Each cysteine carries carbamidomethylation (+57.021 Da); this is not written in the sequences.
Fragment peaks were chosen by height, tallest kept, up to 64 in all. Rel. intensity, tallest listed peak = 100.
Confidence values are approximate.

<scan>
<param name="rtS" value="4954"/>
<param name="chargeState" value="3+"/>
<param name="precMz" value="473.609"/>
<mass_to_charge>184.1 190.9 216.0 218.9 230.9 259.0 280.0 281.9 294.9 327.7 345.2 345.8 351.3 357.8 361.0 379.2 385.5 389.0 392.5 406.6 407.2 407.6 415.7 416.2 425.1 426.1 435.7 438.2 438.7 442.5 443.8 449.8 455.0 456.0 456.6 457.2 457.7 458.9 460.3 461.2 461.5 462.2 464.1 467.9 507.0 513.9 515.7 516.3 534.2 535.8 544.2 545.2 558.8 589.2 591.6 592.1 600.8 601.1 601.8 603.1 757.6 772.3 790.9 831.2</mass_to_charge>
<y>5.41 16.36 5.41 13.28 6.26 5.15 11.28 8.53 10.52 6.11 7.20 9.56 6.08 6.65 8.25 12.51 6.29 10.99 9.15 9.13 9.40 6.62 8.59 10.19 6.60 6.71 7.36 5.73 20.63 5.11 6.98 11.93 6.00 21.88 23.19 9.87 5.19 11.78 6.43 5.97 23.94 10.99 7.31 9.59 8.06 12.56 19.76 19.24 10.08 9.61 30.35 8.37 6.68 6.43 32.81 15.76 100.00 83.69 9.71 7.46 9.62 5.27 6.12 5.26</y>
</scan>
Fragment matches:
y4 460.3
y5 +E 589.2
y6++ +T 345.8
y10++ 544.2
y11++ +I 600.8
b2 +AF 218.9
b8++ 416.2
b10++ +EA 515.7
b10-H2O++ 507.0
precursor-H2O+++ 467.9
Candidates: {"AFIARGLTEALTR": "confident, 99%"}
Molecular formula: C63H107N19O18
Bond coverage: 6 of 12
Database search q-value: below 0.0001
Protein match: D-tagatose-1,6-bisphosphate aldolase subunit GatZ (gatZ, Q8X7H4)
Residues: 203-215
Protein's organism: Escherichia coli
Stretches of unproven order: A1-F2, A4-L7, L11-R13

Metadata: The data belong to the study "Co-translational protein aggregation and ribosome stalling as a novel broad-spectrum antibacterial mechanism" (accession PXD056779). Sampled organism(s): Escherichia coli. Digestion of the proteins employed trypsin. Acquisition instrument: LTQ Orbitrap Elite. The fragment scans are low resolution (about ±0.5 m/z).